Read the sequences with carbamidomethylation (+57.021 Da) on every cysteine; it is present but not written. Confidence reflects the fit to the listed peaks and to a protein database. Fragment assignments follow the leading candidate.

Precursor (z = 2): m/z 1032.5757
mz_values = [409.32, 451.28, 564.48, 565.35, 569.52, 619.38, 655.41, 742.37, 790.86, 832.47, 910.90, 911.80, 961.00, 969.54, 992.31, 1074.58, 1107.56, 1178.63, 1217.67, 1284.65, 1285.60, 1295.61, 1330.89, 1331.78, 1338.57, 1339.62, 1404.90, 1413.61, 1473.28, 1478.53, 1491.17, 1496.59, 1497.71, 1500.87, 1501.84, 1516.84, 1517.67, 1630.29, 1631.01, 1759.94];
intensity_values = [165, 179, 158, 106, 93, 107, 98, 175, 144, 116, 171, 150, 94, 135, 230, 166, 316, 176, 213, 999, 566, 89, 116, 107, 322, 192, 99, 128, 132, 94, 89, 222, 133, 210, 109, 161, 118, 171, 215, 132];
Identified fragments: 619.38 = y(5)+; 1074.58 = y(9)+; 1284.65 = y(11)+; 1413.61 = y(12)+; 1500.87 = y(13)+; 969.54 = y(17)++; 451.28 = b(4)+; 564.48 = b(5)+; 1217.67 = b(11)+; 1330.89 = b(12)+; 1516.84 = b(14)+; 1285.60 = y(11)+ M+1; 1331.78 = b(12)+ M+1; 1501.84 = y(13)+ M+1; 1517.67 = b(14)+ M+1
Leading candidate: (+27.99)-VPLLLSEPINIIDALEMR
Confidence in the match: 0.90
Formula: C93H158N22O28S
Explained intensity: 47%
Backbone bonds with an ion: 10 of 17
Neutral mass: 2063.137 Da

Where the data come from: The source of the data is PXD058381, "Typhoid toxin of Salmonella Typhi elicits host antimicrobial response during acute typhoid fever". Organism(s): Homo sapiens. The sample was digested using trypsin. The measurements used LTQ Orbitrap Elite as the mass spectrometer and CID for fragmentation. Low-resolution MS/MS; allow 0.5 m/z on fragment masses.